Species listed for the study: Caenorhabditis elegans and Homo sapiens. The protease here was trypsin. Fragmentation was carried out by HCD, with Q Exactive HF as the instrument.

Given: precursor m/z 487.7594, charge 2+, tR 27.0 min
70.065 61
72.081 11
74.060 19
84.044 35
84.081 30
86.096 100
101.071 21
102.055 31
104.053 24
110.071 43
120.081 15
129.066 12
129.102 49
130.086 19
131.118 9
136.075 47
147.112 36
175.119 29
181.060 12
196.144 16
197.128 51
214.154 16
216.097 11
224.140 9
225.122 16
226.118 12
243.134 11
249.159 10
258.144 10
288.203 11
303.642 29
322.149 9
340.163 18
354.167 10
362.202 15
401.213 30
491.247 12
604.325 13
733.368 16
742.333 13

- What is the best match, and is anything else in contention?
  QLELESQK, probability 99%

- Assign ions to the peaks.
  147.112 = y(1)+; 362.202 = y(3)+; 491.247 = y(4)+; 604.325 = y(5)+; 733.368 = y(6)+; 129.102 = y(1)-H2O+; 130.086 = y(1)-NH3+; 258.144 = y(2)-NH3+; 224.140 = b(2)-H2O+; 225.122 = b(2)-NH3+; 354.167 = b(3)-NH3+; 101.071 = a(1)+; 214.154 = a(2)+; 84.044 = immonium E-H2O; 84.081 = immonium K-NH3; 86.096 = immonium L/I; 102.055 = immonium E

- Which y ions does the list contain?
  y1, y3, y4, y5 and y6.

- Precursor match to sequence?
  The error is -3.9 ppm, given a calculated m/z of 487.7613.

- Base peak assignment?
  The ion observed at m/z 86.096 is immonium L/I. It represents the immonium ion of leucine or isoleucine.

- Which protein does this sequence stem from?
  TBC1 domain family member 31 (TBC1D31, Q96DN5, Homo sapiens), residues 821 to 828.